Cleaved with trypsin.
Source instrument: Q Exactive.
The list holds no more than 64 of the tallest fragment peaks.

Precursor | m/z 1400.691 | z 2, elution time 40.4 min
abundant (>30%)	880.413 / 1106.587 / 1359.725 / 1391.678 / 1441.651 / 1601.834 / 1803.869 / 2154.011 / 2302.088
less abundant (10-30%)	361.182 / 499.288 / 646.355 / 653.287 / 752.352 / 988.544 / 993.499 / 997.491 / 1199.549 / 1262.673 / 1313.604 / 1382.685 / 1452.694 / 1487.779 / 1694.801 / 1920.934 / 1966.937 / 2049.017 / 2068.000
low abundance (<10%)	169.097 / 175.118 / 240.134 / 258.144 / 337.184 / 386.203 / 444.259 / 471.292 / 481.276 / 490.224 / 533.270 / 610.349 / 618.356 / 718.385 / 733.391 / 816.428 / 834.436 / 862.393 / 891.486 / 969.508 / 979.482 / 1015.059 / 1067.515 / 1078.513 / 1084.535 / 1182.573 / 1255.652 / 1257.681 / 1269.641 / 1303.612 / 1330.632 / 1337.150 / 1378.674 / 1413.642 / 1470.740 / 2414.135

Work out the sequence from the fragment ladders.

The precursor m/z of 1400.691 at charge 2+ translates to a neutral mass of 2799.367 Da.

y fragments, read from the C-terminus, starting with one water and one proton (19.018):
y1 175.118: +156.100 = R
y(n) 361.182: +186.064 = a gap that may be W, or A + D, or E + G (this step gives no order)
y(n) 490.224: +129.042 = E
y(n) 653.287: +163.063 = Y
y(n) 752.352: +99.065 = V
y(n) 880.413: +128.061 = Q
y(n) 993.499: +113.086 = L/I
y(n) 1106.587: +113.088 = L/I
y(n) 1262.673: +156.086 = a gap that may be R, or G + V (this step gives no order)
y(n) 1359.725: +97.052 = P
y(n) 1487.779: +128.054 = Q
y(n) 1601.834: +114.055 = N
y(n) 1966.937: +365.103 = an open gap
y(n) 2068.000: +101.063 = T
y(n) 2302.088: +234.088 = a gap that may be A + Y, or F + S (this step gives no order)
Last y ion to whole peptide (MH+): 498.29 = an open gap

Reading from the N-terminal end, the b series starts at a proton (1.007):
b2 258.144: +257.137 = a gap that may be E + K, or R + T (this step gives no order)
b3 386.203: +128.059 = Q
b4 499.288: +113.085 = L/I
b5 646.355: +147.067 = F
b6 733.391: +87.036 = S
b7 834.436: +101.045 = T
b8 997.491: +163.055 = Y
b9 1084.535: +87.044 = S
b10 1199.549: +115.014 = D
b11 1313.604: +114.055 = N
b12 1441.651: +128.047 = Q
b(n) 1694.801: +253.150 = a gap that may be P + R (this step gives no order)
b(n) 2049.017: +354.216 = an open gap

Result: [257.137 Da]QLFSTYSDNQP[156.086 Da]LLQVYE[186.064 Da]R, incomplete where a mass is shown. Any L could be I.

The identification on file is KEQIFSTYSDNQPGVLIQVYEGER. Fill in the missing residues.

The gap of 257.137 is KE, calculated 257.138.
The gap of 156.086 is GV, calculated 156.090.
The gap of 186.064 is GE, calculated 186.064.
Peptide mass: 2799.372 Da (calculated).

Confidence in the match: very high
Ion assignments:
y(1) 175.12
y(3) 361.18
y(4) 490.22
y(5) 653.29
y(6) 752.35
y(7) 880.41
y(8) 993.50
y(9) 1106.59
y(11) 1262.67
y(12) 1359.73
y(13) 1487.78
y(14) 1601.83
y(16) 1803.87
y(17) 1966.94
y(18) 2068.00
y(20) 2302.09
b(2) 258.14
b(3) 386.20
b(4) 499.29
b(5) 646.36
b(6) 733.39
b(7) 834.44
b(8) 997.49
b(9) 1084.54
b(10) 1199.55
b(11) 1313.60
b(12) 1441.65
b(15) 1694.80
b(17) 1920.93
b(18) 2049.02
y(7)-H2O 862.39
y(13)-NH3 1470.74
b(2)-H2O 240.13
b(4)-H2O 481.28
b(7)-H2O 816.43
b(8)-H2O 979.48
b(9)-NH3 1067.52
a(4) 471.29
a(5) 618.36
a(8) 969.51
parent-H2O++ 1391.68